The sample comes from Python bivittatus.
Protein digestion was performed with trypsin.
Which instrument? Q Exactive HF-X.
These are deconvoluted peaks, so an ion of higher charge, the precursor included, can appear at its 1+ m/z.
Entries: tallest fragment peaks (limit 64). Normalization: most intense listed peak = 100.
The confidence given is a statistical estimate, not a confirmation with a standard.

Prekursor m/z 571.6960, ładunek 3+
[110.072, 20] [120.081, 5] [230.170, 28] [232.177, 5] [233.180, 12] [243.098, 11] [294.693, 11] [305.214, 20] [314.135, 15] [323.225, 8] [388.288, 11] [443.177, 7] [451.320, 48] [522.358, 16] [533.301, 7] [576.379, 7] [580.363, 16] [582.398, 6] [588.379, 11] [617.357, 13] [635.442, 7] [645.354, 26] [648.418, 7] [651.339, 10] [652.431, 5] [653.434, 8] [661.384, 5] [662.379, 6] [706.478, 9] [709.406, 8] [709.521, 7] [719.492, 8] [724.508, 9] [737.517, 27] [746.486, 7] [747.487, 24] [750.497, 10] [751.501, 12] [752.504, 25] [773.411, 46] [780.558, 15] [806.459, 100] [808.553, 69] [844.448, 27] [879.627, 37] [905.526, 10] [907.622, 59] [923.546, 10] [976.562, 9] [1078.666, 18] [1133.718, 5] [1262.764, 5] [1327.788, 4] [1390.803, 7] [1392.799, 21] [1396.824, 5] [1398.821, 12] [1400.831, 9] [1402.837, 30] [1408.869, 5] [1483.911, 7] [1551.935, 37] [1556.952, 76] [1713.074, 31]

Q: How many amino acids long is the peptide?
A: 7 amino acid residues.

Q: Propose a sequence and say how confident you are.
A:
  [TMTpro]-K[TMTpro]AVPEEK[TMTpro], 99%

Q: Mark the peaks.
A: 305.214 [cleaved tag], 451.320 [y1], 580.363 [y2], 709.406 [y3], 709.521 [a1], 737.517 [b1], 780.558 [a2], 806.459 [y4], 808.553 [b2], 879.627 [a3], 905.526 [y5], 907.622 [b3], 976.562 [y6], 1133.718 [b5], 1262.764 [b6], 1713.074 [prec]

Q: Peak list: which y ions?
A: y1, y2, y3, y4, y5 and y6.

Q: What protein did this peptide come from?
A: Titin (TTN, A0A9F5I8Y1), residues 9998 to 10004; it is shared, with other genes numbering 1.

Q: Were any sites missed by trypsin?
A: 1, C-terminal to K1.

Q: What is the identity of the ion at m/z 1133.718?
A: The ion b5 gives the peak at m/z 1133.718; it corresponds to the first 5 residues (KAVPE), charge 1+.